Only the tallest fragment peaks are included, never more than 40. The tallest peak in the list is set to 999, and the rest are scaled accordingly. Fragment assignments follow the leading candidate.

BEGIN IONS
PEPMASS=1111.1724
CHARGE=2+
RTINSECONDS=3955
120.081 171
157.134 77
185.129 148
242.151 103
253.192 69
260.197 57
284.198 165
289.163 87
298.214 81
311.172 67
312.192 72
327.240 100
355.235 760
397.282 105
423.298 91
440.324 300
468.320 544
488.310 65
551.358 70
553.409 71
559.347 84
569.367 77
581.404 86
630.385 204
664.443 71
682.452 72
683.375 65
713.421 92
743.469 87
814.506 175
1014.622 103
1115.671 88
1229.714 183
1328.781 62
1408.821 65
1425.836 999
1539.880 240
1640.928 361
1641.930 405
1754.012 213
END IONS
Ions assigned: 1425.836 [y14] | 355.235 [b4] | 468.320 [b5] | 1641.930 [y16 iso1] | 1640.928 [y16] | 440.324 [a5] | 1539.880 [y15] | 1754.012 [y17] | 630.385 [y6] | 1229.714 [y12] | 814.506 [y8] | 284.198 [internal-LIG] | 185.129 [b2] | 397.282 [internal-LIGI] | 1014.622 [y10] | 327.240 [a4] | 713.421 [y14++] | 1115.671 [y11] | 743.469 [y7] | 581.404 [b6] | 559.347 [y5] | 298.214 [b3] | 157.134 [a2] | 682.452 [b7] | 664.443 [b7-H2O] | 553.409 [a6] | 311.172 [internal-NPV] | 488.310 [y4] | 1408.821 [y14-NH3] | 1328.781 [y13] | 260.197 [y2]
Peptide matches: {"ALIGIITNPVNTTVAIAAEVLK": "99%"}
Modifications: none | Monoisotopic mass: 2220.3093 Da | Share of listed intensity explained: 88% | Backbone bonds with an ion: 17 of 21 | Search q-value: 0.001

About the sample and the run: Digestion was done with trypsin. Spectra were acquired by HCD fragmentation; the instrument was Orbitrap Exploris 480.